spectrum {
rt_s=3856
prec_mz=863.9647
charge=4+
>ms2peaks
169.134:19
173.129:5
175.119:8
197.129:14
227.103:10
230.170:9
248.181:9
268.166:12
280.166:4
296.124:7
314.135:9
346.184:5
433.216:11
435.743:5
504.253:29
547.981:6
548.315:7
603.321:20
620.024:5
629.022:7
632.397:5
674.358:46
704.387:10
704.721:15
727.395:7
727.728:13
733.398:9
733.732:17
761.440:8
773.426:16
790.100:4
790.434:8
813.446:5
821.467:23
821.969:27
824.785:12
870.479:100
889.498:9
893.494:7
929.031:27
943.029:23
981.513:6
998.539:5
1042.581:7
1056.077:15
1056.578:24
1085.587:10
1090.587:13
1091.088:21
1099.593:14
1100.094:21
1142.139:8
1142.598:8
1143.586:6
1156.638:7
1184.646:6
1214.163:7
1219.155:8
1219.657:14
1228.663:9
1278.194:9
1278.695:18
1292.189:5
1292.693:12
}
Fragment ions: 870.48 y10, 674.36 y8, 504.25 y6, 821.97 b12++ iso1, 1056.58 b17++ iso1, 821.47 b12++, 943.03 b15++, 1100.09 b18++ iso1, 1091.09 b18-NH3++, 603.32 y7, 169.13 int. VP-CO, 733.73 b18+++ iso1, 773.43 y9, 1056.08 b17++, 704.72 b17+++ iso1, 1099.59 b18++, 197.13 int. VP, 1219.66 b21-NH3++, 1090.59 b18-H2O++, 268.17 int. PVA, 1292.69 b22++ iso1, 433.22 y5, 227.10 int. PE, 704.39 b17+++, 314.14 int. PES, 733.40 b18+++, 230.17 intact tag, 175.12 y1, 790.43 b20+++ iso1, 1142.60 y13, 1219.16 b21-H2O++, 893.49 b14++, 548.32 b12+++ iso1, 296.12 int. PES-H2O, 629.02 b15+++, 1184.65 b20++, 547.98 b12+++, 981.51 y11-NH3, 435.74 y10++, 1292.19 b22++, 998.54 y11, 346.18 y4, 790.10 b20+++
Possible peptides:
  [+229.1629]-SRVFEALIQRPDGSVPESLGSQPVAVASGGGR (prob. 99%)
Modified residues: a TMT 6/10/11-plex tag on the N-terminus
Elemental formula: C146[13C]4H247N44[15N]O48
Precursor error: -2.2 ppm
Cleavages seen: 16 of 31
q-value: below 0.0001
Order not fixed by the main ion series: S1-D12, G13-S14, P16-E17

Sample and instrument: Material from Synechococcus elongatus PCC 7942 = FACHB-805 was analysed. The sample: strain: PCC 7942; method: TMT labelling, nanoLC-MS/MS Q Exactive HF-X, HCD DDA; mixed conditions: uninduced, 2 h induced, 4 h induced degron system (3 replicates each). Proteolysis was carried out with trypsin.